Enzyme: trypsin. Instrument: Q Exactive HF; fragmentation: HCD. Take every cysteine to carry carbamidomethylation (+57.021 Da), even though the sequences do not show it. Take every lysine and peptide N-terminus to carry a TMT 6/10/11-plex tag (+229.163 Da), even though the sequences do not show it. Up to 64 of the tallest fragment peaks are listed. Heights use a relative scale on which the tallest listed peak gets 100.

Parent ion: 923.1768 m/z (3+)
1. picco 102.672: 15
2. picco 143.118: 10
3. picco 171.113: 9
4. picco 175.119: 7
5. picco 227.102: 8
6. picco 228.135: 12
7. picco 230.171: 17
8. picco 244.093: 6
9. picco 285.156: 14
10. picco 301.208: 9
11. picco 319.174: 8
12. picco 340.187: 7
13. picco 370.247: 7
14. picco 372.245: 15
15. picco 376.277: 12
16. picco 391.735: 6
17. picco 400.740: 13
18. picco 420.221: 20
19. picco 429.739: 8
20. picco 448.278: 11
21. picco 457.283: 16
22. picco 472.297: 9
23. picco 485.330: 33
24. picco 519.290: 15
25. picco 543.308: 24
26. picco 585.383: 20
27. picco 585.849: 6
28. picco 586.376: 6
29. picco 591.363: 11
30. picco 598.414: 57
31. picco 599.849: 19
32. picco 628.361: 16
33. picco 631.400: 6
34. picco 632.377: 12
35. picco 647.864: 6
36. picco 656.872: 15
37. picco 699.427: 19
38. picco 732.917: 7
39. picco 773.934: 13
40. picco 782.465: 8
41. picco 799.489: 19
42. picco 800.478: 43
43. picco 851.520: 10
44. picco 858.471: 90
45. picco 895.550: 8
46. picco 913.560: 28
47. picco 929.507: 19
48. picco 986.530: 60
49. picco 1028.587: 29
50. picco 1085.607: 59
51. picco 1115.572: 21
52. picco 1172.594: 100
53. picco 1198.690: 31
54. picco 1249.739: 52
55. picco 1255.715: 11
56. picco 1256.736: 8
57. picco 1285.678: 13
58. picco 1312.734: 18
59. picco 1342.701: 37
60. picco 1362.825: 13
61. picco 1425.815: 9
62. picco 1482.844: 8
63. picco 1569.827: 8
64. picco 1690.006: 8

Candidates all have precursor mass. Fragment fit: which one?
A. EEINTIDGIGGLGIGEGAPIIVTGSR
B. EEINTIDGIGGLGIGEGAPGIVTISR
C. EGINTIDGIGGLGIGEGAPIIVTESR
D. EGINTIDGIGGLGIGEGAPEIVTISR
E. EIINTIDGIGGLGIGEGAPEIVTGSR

EIINTIDGIGGLGIGEGAPEIVTGSR, labeled E. Matching b and y ions: 8 for A, 4 for B, 1 for C, 1 for D and 26 for E.

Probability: 99%
Fragment assignments: 143.118 (int GI-28); 171.113 (int GI); 175.119 (y1); 227.102 (int PE); 228.135 (int IN); 230.171 (whole tag); 244.093 (int GEG); 285.156 (int GIGG); 319.174 (y3); 340.187 (int PEI); 420.221 (y4); 429.739 (y8^2); 472.297 (b2); 519.290 (y5); 585.383 (b3); 632.377 (y6); 699.427 (b4); 782.465 (b5-18); 800.478 (b5); 858.471 (y8); 895.550 (b6-18); 913.560 (b6); 929.507 (y9); 986.530 (y10); 1028.587 (b7); 1085.607 (b8); 1115.572 (y11); 1172.594 (y12); 1198.690 (b9); 1255.715 (b10); 1285.678 (y13); 1312.734 (b11); 1342.701 (y14); 1425.815 (b12); 1482.844 (b13); 1569.827 (y17)
Further peaks fit a co-eluting peptide: AAILPTSIFLTNK (2+, m/z 924.08): 372.245 (b2); 376.277 (y1); 485.330 (b3); 598.414 (b4); 851.520 (y5); 1249.739 (y9); 1362.825 (y10)